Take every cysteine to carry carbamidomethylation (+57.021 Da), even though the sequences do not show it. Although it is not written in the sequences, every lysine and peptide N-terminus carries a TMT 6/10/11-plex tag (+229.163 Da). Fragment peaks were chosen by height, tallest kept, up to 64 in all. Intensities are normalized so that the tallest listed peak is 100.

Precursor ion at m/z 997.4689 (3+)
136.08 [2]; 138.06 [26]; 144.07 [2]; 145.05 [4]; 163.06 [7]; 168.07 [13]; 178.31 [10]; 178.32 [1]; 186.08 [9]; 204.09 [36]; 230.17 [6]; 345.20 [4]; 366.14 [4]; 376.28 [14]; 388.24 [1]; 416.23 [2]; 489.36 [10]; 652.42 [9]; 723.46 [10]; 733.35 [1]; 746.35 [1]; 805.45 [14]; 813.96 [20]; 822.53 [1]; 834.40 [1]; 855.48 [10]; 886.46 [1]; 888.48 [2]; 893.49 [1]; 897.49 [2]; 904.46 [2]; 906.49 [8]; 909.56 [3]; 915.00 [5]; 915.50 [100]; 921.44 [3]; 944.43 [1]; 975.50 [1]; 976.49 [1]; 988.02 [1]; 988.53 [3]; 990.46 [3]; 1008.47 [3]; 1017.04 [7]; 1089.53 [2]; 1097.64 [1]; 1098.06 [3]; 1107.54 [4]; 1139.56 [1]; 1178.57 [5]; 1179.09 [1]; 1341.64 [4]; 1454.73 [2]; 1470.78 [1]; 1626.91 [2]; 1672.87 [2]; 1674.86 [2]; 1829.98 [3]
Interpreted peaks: 376.28 = y1 | 489.36 = y2 | 652.42 = y3 | 723.46 = y4 | 822.53 = y5 | 909.56 = y6 | 1097.64 = y8 | 345.20 = b1 | 416.23 = b2 | 904.46 = b7 | 975.50 = b8 | 886.46 = b7-H2O | 388.24 = a2 | 138.06 = oxonium HexNAc fragment | 144.07 = oxonium HexNAc fragment | 168.07 = oxonium HexNAc-2H2O | 186.08 = oxonium HexNAc-H2O | 204.09 = oxonium HexNAc | 366.14 = oxonium HexHexNAc | 813.96 = Y0^2+ | 915.50 = Y1^2+ | 988.53 = Y1+Fuc^2+ | 1017.04 = Y2^2+ | 1098.06 = Y3^2+ | 1179.09 = Y4^2+ | 1626.91 = Y0 | 1829.98 = Y1 | 136.08 = immonium Y | 230.17 = tag ion
First choice: DAN[Glycan:HexNAc2Hex5Fuc1]TSSVAYIK with an M+1 precursor
Match probability: 0.90
Other candidates: nothing close
Modified residues: an N-glycan of composition HexNAc2Hex5Fuc1 on N3 | Molecular formula: C118[13C]8H207N17[15N]2O62 | Calculated mass: 2988.3838 Da | Matched intensity: 74% | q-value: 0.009 | Neutral mass: 2989.385 Da (M+1 peak)

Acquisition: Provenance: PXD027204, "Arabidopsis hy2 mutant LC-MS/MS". Sampled organism(s): Arabidopsis thaliana. The sample: strain: Col-4; material: seedlings; genotype: wild type; medium: half-strength Murashige and Skoog, 1% sucrose, agar; fraction: 5. Proteins were subjected to digestion with trypsin. Instrument: Orbitrap Fusion Lumos (fragmentation by HCD).